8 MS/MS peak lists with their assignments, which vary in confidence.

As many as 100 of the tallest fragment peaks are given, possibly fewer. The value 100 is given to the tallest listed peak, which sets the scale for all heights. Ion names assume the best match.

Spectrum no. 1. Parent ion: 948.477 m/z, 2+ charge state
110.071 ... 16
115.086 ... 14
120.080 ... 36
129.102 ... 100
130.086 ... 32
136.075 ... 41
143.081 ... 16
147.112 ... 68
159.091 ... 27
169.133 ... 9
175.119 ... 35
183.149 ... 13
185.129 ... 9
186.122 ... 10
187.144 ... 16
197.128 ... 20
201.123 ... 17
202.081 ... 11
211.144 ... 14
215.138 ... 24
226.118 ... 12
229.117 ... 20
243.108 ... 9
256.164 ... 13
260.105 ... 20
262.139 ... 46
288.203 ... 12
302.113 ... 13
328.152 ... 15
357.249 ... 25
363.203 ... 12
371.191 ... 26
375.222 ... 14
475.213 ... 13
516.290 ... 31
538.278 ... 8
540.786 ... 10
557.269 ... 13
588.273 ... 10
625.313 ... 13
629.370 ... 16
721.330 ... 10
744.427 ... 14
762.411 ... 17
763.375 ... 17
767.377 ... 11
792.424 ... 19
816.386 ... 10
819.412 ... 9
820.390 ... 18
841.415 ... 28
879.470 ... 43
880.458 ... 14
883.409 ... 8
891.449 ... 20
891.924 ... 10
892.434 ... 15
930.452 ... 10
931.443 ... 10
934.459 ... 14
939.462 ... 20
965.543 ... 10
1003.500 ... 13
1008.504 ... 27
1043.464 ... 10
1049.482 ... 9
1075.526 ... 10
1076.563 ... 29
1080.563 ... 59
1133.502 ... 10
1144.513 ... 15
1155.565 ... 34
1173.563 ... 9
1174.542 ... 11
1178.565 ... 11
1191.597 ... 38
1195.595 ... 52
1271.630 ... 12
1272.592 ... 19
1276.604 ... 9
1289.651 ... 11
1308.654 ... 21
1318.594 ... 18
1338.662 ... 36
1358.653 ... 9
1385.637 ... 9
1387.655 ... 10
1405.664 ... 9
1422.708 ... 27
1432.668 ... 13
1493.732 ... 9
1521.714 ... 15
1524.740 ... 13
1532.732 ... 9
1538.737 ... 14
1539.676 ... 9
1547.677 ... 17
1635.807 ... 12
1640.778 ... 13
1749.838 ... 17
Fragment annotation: [(147.112, "y1"), (262.139, "y2"), (375.222, "y3"), (538.278, "y4"), (625.313, "y5"), (965.543, "y8"), (1080.563, "y9"), (540.786, "y9++"), (1195.595, "y10"), (1308.654, "y11"), (1422.708, "y12"), (841.415, "y14++"), (891.924, "y15++"), (215.138, "b2"), (588.273, "b5"), (816.386, "b7"), (1271.630, "b11"), (1358.653, "b12"), (1521.714, "b13"), (1749.838, "b15"), (129.102, "y1-H2O"), (130.086, "y1-NH3"), (792.424, "y7-NH3"), (1178.565, "y10-NH3"), (1405.664, "y12-NH3"), (1532.732, "y13-H2O"), (767.377, "y13-NH3++"), (883.409, "y15-NH3++"), (197.128, "b2-H2O"), (187.144, "a2"), (1493.732, "a13"), (939.462, "precursor-H2O++"), (136.075, "imm Y"), (892.434, "y15++ M+1")]
Candidates:
1. ITMQNLN[+0.9840]DRLASYLDK 50%
2. LTMQNLN[+0.9840]DRLASYLDK 50%

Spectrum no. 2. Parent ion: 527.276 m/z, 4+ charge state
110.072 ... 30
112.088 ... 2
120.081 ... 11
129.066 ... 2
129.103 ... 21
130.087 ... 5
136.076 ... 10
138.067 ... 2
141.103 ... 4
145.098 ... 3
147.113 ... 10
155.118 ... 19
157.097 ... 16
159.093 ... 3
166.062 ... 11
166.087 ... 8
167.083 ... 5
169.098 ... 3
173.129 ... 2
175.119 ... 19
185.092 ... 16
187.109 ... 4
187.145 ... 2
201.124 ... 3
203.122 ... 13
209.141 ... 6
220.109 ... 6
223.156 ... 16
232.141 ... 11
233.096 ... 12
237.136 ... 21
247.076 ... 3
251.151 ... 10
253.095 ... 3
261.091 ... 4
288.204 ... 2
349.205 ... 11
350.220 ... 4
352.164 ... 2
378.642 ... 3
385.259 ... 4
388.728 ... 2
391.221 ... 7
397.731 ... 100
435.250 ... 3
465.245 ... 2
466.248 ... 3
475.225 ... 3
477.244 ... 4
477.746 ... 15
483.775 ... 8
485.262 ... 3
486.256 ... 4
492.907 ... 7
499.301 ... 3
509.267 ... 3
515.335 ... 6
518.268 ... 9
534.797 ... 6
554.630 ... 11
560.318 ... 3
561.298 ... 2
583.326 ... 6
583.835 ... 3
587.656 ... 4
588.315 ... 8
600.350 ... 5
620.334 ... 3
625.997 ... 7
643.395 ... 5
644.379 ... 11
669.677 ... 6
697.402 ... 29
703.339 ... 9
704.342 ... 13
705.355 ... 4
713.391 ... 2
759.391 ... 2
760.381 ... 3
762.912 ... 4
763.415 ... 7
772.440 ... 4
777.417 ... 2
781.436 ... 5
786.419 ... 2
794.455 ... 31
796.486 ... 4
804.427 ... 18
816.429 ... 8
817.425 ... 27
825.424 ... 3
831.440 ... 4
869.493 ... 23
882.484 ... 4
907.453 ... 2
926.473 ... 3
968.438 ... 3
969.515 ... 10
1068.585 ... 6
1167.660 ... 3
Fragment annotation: [(175.119, "y1"), (288.204, "y2"), (515.335, "y4"), (644.379, "y5"), (781.436, "y6"), (391.221, "y6++"), (882.484, "y7"), (969.515, "y8"), (485.262, "y8++"), (1068.585, "y9"), (534.797, "y9++"), (1167.660, "y10"), (762.912, "y13++"), (831.440, "y14++"), (554.630, "y14+++"), (587.656, "y15+++"), (625.997, "y16+++"), (669.677, "y17+++"), (203.122, "a2"), (110.072, "imm H"), (112.088, "imm R-NH3"), (763.415, "y13++ M+1")]
Candidates:
1. VMDVHDGK[+57.0215]VVSTHEQVLR 70%

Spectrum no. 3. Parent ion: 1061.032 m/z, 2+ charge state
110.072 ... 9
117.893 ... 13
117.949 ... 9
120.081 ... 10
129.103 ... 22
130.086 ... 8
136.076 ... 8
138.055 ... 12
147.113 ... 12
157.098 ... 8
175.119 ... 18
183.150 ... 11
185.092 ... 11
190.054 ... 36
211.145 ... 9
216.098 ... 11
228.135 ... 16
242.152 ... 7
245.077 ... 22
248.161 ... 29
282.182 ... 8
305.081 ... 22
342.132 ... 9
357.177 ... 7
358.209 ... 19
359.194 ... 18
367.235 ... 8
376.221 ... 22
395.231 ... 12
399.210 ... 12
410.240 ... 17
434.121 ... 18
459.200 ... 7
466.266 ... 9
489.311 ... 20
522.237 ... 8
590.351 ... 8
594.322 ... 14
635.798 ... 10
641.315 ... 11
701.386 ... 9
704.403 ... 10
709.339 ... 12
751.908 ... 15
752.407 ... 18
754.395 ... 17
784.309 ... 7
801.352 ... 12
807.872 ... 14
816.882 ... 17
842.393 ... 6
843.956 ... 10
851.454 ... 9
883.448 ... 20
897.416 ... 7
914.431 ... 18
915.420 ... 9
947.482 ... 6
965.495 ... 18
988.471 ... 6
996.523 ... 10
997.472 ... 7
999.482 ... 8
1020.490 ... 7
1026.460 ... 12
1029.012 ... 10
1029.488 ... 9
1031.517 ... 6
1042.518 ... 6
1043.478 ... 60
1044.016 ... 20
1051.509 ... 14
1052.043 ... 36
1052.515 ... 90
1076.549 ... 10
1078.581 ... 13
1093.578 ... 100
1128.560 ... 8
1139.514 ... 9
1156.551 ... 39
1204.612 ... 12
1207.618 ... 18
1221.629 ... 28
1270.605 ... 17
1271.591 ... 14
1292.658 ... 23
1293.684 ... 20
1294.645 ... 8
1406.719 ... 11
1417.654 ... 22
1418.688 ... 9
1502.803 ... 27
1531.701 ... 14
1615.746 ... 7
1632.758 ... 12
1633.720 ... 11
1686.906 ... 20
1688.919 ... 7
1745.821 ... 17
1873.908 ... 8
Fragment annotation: -
Candidates: no confident match

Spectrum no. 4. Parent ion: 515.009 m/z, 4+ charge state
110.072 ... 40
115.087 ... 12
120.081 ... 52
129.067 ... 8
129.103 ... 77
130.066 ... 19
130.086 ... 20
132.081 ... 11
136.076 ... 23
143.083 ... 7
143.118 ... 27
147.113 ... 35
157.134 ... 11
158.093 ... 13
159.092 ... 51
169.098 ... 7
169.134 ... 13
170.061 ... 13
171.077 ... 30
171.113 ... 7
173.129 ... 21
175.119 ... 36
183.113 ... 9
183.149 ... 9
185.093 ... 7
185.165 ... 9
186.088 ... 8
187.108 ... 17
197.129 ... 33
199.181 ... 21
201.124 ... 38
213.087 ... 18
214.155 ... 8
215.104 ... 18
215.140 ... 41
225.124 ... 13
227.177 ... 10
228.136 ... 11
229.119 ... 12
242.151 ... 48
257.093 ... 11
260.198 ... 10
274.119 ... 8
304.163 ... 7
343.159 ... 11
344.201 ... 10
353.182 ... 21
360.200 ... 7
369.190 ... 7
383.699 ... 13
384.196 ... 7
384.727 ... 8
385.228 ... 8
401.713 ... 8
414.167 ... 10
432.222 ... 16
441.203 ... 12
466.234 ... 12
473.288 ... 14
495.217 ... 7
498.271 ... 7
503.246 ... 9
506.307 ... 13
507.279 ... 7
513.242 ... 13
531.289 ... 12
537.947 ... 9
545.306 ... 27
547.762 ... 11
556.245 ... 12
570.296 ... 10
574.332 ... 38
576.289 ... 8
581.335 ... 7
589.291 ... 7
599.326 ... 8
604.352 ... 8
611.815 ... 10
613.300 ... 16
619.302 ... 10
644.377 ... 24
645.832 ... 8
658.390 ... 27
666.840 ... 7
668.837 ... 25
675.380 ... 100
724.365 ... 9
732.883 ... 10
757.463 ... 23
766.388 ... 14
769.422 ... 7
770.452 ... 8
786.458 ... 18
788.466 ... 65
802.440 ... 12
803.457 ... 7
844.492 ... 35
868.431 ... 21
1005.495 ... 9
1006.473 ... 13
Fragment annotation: [(147.113, "y1"), (260.198, "y2"), (599.326, "y4"), (868.431, "y7"), (1005.495, "y8"), (503.246, "y8++"), (666.840, "y11++"), (724.365, "y12++"), (215.104, "b2"), (129.103, "y1-H2O"), (130.086, "y1-NH3"), (187.108, "a2"), (110.072, "imm H"), (159.092, "imm W")]
Candidates:
1. VDINAPDVEVHGPDW[+15.9949]HLK 35%

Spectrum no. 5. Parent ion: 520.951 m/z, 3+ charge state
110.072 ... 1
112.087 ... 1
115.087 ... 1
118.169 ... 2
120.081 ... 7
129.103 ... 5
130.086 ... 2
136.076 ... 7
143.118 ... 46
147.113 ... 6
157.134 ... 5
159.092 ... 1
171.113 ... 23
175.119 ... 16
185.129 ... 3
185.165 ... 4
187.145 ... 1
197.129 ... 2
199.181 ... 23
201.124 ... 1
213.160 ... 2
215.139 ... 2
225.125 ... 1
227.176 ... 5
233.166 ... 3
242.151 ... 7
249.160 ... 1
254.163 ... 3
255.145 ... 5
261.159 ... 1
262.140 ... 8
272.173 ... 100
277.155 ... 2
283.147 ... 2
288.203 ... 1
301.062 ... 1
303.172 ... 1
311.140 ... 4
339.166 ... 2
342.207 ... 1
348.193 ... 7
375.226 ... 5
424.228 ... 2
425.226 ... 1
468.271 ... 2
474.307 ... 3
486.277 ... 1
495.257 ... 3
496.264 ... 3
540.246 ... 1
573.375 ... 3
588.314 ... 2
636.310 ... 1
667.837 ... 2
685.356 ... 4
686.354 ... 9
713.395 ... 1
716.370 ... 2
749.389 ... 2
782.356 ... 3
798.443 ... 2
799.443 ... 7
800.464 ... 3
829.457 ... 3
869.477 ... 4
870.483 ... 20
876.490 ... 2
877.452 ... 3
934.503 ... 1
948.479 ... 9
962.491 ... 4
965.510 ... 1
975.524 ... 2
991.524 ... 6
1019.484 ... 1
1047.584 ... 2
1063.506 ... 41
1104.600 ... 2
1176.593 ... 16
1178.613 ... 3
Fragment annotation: [(175.119, "y1"), (272.173, "y2"), (713.395, "y7"), (667.837, "y13++"), (227.176, "b2"), (962.491, "b10"), (254.163, "y2-H2O"), (255.145, "y2-NH3"), (348.193, "y7-H2O++"), (199.181, "a2"), (934.503, "a10"), (112.087, "imm R-NH3")]
Candidates:
1. LLDAQLATGGIVDPR with a sodium ion in place of a proton (+21.982 Da) (unlocalised) 40%

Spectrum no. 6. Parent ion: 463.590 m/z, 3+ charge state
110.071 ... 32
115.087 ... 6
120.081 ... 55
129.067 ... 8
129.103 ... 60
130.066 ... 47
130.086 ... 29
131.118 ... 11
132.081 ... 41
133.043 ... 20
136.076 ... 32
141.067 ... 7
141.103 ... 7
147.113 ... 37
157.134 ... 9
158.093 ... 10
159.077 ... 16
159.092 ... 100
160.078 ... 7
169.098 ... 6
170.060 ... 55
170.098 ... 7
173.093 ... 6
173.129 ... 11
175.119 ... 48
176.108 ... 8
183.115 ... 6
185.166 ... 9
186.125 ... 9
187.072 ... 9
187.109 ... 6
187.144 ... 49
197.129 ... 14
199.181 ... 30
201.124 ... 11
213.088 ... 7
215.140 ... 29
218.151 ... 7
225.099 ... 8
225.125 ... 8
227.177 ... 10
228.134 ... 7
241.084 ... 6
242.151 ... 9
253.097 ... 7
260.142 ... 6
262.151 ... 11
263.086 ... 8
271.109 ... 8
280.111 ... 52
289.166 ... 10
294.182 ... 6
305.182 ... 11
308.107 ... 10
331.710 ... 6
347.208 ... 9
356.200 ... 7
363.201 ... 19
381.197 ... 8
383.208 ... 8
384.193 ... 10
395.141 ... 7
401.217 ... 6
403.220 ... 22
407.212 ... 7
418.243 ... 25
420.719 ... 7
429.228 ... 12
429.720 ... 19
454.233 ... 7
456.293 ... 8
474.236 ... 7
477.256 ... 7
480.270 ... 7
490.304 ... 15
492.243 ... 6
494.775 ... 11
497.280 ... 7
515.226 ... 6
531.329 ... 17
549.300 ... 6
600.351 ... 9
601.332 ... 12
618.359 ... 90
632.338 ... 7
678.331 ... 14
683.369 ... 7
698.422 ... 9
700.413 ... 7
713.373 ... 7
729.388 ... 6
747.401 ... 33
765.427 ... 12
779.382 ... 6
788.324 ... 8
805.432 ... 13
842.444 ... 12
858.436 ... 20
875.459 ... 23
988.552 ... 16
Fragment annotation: [(147.113, "y1"), (218.151, "y2"), (305.182, "y3"), (490.304, "y4"), (618.359, "y5"), (747.401, "y6"), (875.459, "y7"), (988.552, "y8"), (494.775, "y8++"), (401.217, "b3"), (129.103, "y1-H2O"), (130.086, "y1-NH3"), (201.124, "y2-NH3"), (600.351, "y5-H2O"), (601.332, "y5-NH3"), (729.388, "y6-H2O"), (858.436, "y7-NH3"), (429.228, "y7-H2O++"), (429.720, "y7-NH3++"), (383.208, "b3-H2O"), (260.142, "a2"), (159.092, "imm W")]
Candidates:
1. WTLLQEQK[+57.0215]SAK 90%
Source protein: Keratin, type II cytoskeletal 7 (KRT7, P08729)

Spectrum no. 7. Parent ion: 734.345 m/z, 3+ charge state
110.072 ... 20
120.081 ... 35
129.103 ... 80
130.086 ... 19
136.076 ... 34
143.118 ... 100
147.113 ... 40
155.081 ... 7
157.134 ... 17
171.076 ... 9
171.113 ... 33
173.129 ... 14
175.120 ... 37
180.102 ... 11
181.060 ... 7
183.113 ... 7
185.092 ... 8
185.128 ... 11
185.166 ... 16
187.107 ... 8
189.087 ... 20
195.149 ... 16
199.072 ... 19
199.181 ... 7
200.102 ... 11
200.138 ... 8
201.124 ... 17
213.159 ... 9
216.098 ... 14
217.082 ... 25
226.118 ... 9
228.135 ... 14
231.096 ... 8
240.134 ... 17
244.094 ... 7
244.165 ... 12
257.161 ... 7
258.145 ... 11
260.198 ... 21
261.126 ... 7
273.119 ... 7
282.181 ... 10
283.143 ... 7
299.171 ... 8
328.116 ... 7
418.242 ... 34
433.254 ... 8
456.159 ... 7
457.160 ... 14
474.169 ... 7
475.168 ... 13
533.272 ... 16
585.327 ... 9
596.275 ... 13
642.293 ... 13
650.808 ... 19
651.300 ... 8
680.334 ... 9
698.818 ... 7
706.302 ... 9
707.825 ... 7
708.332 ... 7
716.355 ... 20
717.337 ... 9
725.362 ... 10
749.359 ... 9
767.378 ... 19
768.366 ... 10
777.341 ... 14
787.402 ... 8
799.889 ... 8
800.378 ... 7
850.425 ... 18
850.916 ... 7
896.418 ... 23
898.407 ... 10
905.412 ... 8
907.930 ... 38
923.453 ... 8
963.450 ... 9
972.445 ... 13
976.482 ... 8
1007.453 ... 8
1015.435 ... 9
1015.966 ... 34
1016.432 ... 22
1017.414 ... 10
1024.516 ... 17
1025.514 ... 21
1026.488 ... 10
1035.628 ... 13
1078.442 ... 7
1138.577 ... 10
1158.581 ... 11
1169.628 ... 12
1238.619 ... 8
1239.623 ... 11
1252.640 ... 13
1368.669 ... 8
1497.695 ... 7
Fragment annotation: -
Candidates: unassigned

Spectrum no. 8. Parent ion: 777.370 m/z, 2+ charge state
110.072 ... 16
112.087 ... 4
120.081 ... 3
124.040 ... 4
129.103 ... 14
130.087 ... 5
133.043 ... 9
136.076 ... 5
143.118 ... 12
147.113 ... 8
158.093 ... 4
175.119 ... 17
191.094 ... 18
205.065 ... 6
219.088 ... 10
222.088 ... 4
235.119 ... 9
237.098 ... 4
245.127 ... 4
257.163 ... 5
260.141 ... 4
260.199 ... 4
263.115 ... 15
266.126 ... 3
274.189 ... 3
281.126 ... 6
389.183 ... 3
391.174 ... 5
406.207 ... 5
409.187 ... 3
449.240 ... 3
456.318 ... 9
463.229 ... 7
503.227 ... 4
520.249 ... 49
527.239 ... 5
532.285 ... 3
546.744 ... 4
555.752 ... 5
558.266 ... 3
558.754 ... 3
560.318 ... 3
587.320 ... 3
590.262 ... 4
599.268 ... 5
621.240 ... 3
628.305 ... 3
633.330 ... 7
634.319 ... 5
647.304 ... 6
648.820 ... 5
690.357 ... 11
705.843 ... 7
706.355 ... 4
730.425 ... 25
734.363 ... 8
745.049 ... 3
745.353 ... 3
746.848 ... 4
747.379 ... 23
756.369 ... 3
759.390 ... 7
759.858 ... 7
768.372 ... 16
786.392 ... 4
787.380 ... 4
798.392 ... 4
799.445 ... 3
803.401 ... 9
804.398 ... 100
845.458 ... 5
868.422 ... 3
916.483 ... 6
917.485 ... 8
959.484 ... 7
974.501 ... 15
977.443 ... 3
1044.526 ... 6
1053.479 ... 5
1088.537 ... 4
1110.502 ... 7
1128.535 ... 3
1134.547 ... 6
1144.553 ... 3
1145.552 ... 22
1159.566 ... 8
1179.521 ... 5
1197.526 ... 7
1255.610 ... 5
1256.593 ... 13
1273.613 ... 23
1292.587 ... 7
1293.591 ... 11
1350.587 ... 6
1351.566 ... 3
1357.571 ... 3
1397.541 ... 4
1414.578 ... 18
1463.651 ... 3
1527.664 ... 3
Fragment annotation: [(175.119, "y1"), (406.207, "y4"), (463.229, "y5"), (520.249, "y6"), (633.330, "y7"), (690.357, "y8"), (747.379, "y9"), (804.398, "y10"), (917.485, "y11"), (974.501, "y12"), (1134.547, "y13"), (1292.587, "b15"), (158.093, "y1-NH3"), (245.127, "y2-NH3"), (389.183, "y4-NH3"), (503.227, "y6-NH3"), (786.392, "y10-H2O"), (787.380, "y10-NH3"), (768.372, "precursor-H2O++"), (112.087, "imm R-NH3"), (133.043, "imm C(cam)")]
Candidates:
1. M[+15.9949]KGSC[+57.0215]GIGGGIGGGSSR 85%
2. KM[+15.9949]GSC[+57.0215]GIGGGIGGGSSR 5%
Specificity: one end was not made by the enzyme

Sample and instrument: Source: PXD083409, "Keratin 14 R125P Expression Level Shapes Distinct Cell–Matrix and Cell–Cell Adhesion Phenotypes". The sample is from Homo sapiens. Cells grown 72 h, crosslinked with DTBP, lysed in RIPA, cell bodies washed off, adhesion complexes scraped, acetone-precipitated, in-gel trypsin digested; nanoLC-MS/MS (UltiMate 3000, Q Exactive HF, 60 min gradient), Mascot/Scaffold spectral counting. Conditions of this sample: material: integrin adhesion complexes from keratinocytes; time: 72 h culture; extract: DTBP-crosslinked integrin adhesion complex isolation, in-gel trypsin digestion. Digest: trypsin. The mass spectrometer used for acquisition was Q Exactive HF.